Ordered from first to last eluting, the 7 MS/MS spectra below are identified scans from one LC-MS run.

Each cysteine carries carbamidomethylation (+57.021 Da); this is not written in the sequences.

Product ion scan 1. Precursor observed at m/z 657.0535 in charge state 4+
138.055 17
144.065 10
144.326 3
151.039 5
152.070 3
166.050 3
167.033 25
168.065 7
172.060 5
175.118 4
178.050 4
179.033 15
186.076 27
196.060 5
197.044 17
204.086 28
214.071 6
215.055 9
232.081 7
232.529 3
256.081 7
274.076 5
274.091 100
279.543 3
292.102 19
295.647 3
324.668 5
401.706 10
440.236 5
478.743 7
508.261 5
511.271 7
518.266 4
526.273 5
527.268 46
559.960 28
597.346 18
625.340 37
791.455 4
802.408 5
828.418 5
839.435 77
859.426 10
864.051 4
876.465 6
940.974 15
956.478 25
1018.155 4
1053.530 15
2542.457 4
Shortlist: {"GRGPGT(O-HexNAc1Hex1NeuAc2)VPPGPGHAHQR": 0.90}
Intensity explained: 78%
Protein match: Adhesion G protein-coupled receptor B2 (Adgrb2, Q8CGM1)
Precursor neutral mass: 2624.185 Da
Order taken from the database: G1-T6, P11-G12, H15-Q16
Fragment annotation:
* 138.055 = HexNAc fragment
* 144.065 = HexNAc fragment
* 168.065 = HexNAc-2H2O
* 175.118 = y1
* 186.076 = HexNAc-H2O
* 204.086 = HexNAc
* 274.091 = NeuAc-H2O
* 292.102 = NeuAc
* 324.668 = y5^2+
* 401.706 = y7^2+
* 440.236 = y3
* 478.743 = y9^2+
* 508.261 = b6-18
* 511.271 = y4
* 526.273 = b6
* 527.268 = y10^2+
* 559.960 = Y0^3+
* 597.346 = a7
* 625.340 = b7
* 802.408 = y7
* 839.435 = Y0^2+
* 859.426 = y8
* 876.465 = b10
* 940.974 = Y1^2+
* 956.478 = y9
* 1053.530 = y10

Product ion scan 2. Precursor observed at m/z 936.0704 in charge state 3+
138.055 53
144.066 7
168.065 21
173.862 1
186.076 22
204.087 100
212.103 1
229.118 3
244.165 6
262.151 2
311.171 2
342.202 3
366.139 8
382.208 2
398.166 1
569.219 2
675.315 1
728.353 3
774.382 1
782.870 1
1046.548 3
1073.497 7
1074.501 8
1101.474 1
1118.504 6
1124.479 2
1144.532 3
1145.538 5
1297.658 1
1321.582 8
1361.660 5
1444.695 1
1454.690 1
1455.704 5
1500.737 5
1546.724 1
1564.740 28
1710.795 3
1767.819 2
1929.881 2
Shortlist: {"VELVAM(ox)N(HexNAc4Hex3Fuc1)ETDPK": 0.90}
Intensity explained: 81%
Protein match: Glutamate receptor ionotropic, NMDA 2B (Grin2b, Q01097)
Precursor neutral mass: 2805.189 Da
Order taken from the database: V1-E2, V4-D10, P11-K12
Fragment annotation:
* 138.055 = HexNAc fragment
* 144.066 = HexNAc fragment
* 168.065 = HexNAc-2H2O
* 186.076 = HexNAc-H2O
* 204.087 = HexNAc
* 229.118 = b2
* 244.165 = y2
* 342.202 = b3
* 366.139 = HexHexNAc
* 782.870 = Y1^2+
* 1101.474 = b10-17
* 1118.504 = b10
* 1361.660 = Y0
* 1564.740 = Y1
* 1710.795 = Y1+Fuc
* 1767.819 = Y2
* 1929.881 = Y3

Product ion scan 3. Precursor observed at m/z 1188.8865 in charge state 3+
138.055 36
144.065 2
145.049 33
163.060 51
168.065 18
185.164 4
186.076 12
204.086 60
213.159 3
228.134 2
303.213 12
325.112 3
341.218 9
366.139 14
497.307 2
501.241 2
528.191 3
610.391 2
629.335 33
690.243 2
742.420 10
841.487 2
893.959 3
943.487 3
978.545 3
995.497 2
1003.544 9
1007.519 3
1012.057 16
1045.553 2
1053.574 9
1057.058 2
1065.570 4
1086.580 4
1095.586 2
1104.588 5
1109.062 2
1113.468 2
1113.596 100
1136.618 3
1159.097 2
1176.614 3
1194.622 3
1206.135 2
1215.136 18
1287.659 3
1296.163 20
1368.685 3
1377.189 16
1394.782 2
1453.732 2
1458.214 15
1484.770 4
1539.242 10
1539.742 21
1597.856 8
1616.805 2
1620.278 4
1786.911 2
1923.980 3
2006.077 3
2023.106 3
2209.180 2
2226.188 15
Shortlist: {"LVQVGIYN(HexNAc2Hex7)GTHVIPNDRK at M+1": 0.90}
Intensity explained: 67%
Protein match: Glutamate receptor ionotropic, NMDA 1 (Grin1, P35438)
Precursor neutral mass: 3563.638 Da (M+1 peak)
Order taken from the database: L1-V2, V4-G5, Y7-N8, G9-T10, P14-D16, R17-K18
Fragment annotation:
* 138.055 = HexNAc fragment
* 144.065 = HexNAc fragment
* 168.065 = HexNAc-2H2O
* 185.164 = a2
* 186.076 = HexNAc-H2O
* 204.086 = HexNAc
* 213.159 = b2
* 228.134 = internal VQ
* 303.213 = y2
* 341.218 = b3
* 366.139 = HexHexNAc
* 497.307 = b5
* 528.191 = Hex2HexNAc
* 610.391 = b6
* 629.335 = y5
* 742.420 = y6
* 841.487 = y7
* 978.545 = y8
* 1012.057 = Y0^2+
* 1113.596 = Y1^2+
* 1136.618 = y10
* 1215.136 = Y2^2+
* 1296.163 = Y3^2+
* 1377.189 = Y4^2+
* 1394.782 = b13
* 1458.214 = Y5^2+
* 2023.106 = Y0
* 2226.188 = Y1

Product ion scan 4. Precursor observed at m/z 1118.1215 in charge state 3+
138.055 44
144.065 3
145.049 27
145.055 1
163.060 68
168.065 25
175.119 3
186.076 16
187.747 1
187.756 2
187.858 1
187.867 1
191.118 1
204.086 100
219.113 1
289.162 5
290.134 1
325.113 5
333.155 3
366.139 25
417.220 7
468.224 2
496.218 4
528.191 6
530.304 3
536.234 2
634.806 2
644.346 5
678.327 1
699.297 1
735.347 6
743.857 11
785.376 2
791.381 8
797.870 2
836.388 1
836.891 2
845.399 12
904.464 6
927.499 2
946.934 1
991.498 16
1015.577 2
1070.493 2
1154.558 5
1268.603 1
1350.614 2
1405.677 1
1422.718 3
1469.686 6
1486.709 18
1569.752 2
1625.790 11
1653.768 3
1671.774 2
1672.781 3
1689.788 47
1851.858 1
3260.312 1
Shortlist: {"FAN(HexNAc2Hex9)YSIM(ox)NLQNR at M+1": 0.90}
Intensity explained: 71%
Protein match: Glutamate receptor ionotropic, NMDA 1 (Grin1, P35438)
Precursor neutral mass: 3351.343 Da (M+1 peak)
Order taken from the database: F1-A2
Fragment annotation:
* 138.055 = HexNAc fragment
* 144.065 = HexNAc fragment
* 168.065 = HexNAc-2H2O
* 175.119 = y1
* 186.076 = HexNAc-H2O
* 191.118 = a2
* 204.086 = HexNAc
* 219.113 = b2
* 289.162 = y2
* 333.155 = b3
* 366.139 = HexHexNAc
* 417.220 = y3
* 468.224 = a4
* 496.218 = b4
* 528.191 = Hex2HexNAc
* 530.304 = y4
* 634.806 = y10^2+
* 644.346 = y5
* 678.327 = b6-18
* 743.857 = Y0^2+
* 791.381 = y6
* 845.399 = Y1^2+
* 904.464 = y7
* 927.499 = y8-64
* 946.934 = Y2^2+
* 991.498 = y8
* 1070.493 = b9
* 1154.558 = y9
* 1268.603 = y10
* 1486.709 = Y0
* 1689.788 = Y1

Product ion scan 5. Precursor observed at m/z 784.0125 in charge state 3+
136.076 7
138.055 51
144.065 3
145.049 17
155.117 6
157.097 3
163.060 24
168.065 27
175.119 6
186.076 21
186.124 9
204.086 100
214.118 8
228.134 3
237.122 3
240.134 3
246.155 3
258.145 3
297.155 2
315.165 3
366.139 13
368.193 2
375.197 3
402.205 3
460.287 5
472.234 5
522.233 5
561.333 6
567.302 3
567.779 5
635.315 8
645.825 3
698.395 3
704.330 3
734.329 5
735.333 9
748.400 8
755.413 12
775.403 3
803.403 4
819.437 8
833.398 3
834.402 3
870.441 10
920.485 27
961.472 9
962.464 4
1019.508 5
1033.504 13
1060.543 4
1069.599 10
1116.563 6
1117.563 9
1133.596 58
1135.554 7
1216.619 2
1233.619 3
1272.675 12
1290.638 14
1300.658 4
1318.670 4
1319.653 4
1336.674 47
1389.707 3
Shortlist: {"N(HexNAc2Hex5)VTALLM(ox)EAR": 0.90}
Intensity explained: 63%
Protein match: Glutamate receptor ionotropic, NMDA 1 (Grin1, P35438)
Precursor neutral mass: 2349.016 Da
Order taken from the database: N1-V2
Fragment annotation:
* 138.055 = HexNAc fragment
* 144.065 = HexNAc fragment
* 168.065 = HexNAc-2H2O
* 175.119 = y1
* 186.076 = HexNAc-H2O
* 186.124 = a2
* 204.086 = HexNAc
* 214.118 = b2
* 246.155 = y2
* 297.155 = b3-18
* 315.165 = b3
* 366.139 = HexHexNAc
* 368.193 = b4-18
* 375.197 = y3
* 522.233 = y4
* 567.302 = Y0^2+
* 635.315 = y5
* 748.400 = y6
* 819.437 = y7
* 870.441 = b8-18
* 920.485 = y8
* 1133.596 = Y0
* 1336.674 = Y1

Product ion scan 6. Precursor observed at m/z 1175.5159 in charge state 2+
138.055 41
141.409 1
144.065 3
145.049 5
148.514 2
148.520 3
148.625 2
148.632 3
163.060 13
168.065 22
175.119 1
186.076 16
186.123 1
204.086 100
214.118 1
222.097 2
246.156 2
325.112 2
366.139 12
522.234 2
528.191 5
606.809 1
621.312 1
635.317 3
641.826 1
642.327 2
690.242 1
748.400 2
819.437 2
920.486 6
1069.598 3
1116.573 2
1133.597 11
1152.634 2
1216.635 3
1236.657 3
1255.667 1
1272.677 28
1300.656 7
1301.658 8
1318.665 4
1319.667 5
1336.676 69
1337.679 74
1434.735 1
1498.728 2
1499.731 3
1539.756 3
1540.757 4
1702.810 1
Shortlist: {"N(HexNAc2Hex5)VTALLM(ox)EAR": 0.90}
Intensity explained: 77%
Protein match: Glutamate receptor ionotropic, NMDA 1 (Grin1, P35438)
Precursor neutral mass: 2349.017 Da
Order taken from the database: N1-V2, M7-E8
Fragment annotation:
* 138.055 = HexNAc fragment
* 144.065 = HexNAc fragment
* 168.065 = HexNAc-2H2O
* 175.119 = y1
* 186.076 = HexNAc-H2O
* 186.123 = a2
* 204.086 = HexNAc
* 214.118 = b2
* 246.156 = y2
* 366.139 = HexHexNAc
* 522.234 = y4
* 528.191 = Hex2HexNAc
* 635.317 = y5
* 748.400 = y6
* 819.437 = y7
* 920.486 = y8
* 1133.597 = Y0
* 1336.676 = Y1
* 1337.679 = Y1 isotope
* 1539.756 = Y2
* 1540.757 = Y2 isotope

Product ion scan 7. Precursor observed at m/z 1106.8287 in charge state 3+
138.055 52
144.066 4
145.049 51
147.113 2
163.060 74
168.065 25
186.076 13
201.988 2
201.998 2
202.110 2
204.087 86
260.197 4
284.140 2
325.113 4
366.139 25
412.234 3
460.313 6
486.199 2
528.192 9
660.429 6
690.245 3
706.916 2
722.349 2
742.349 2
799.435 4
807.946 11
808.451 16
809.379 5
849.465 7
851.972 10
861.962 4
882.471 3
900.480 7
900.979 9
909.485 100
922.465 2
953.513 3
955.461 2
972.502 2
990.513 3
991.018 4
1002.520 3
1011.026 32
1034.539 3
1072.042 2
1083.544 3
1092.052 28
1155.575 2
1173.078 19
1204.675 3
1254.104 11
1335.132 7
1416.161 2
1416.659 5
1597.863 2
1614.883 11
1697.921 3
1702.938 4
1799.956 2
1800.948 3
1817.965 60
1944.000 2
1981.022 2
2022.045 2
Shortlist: {"DSPWKQN(HexNAc2Hex8)VSLSILK at M+1": 0.90}
Intensity explained: 68%
Protein match: Glutamate receptor ionotropic, NMDA 1 (Grin1, P35438)
Precursor neutral mass: 3317.464 Da (M+1 peak)
Order taken from the database: D1-S2, P3-W4, K5-Q6, N7-V8, S9-L10, S11-I12
Fragment annotation:
* 138.055 = HexNAc fragment
* 144.066 = HexNAc fragment
* 147.113 = y1
* 168.065 = HexNAc-2H2O
* 186.076 = HexNAc-H2O
* 204.087 = HexNAc
* 260.197 = y2
* 284.140 = internal PW
* 366.139 = HexHexNAc
* 412.234 = internal PWK
* 460.313 = y4
* 486.199 = b4
* 528.192 = Hex2HexNAc
* 660.429 = y6
* 706.916 = y12^2+
* 742.349 = b6
* 807.946 = Y0^2+
* 808.451 = Y0^2+ isotope
* 909.485 = Y1^2+
* 955.461 = b8
* 1011.026 = Y2^2+
* 1092.052 = Y3^2+
* 1155.575 = b10
* 1173.078 = Y4^2+
* 1254.104 = Y5^2+
* 1614.883 = Y0
* 1817.965 = Y1

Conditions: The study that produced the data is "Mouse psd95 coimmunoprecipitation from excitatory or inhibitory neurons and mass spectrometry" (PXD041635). The biological source of the sample is Mus musculus. GFP nanobody immunoisolation; DTT reduction, IAA alkylation, TCA/acetone precipitation, trypsin/LysC digestion, HLB desalting; 20% of peptides analysed by nano-LC-MS/MS on a Q Exactive Plus with an 85 min gradient. Sample details: genotype: PSD95-GFP knock-in, Cre in vGAT inhibitory neurons; neuron type: inhibitory; extract: GFP nanobody pull-down of PSD95 complexes. Proteins were proteolysed with trypsin. Fragmentation: HCD.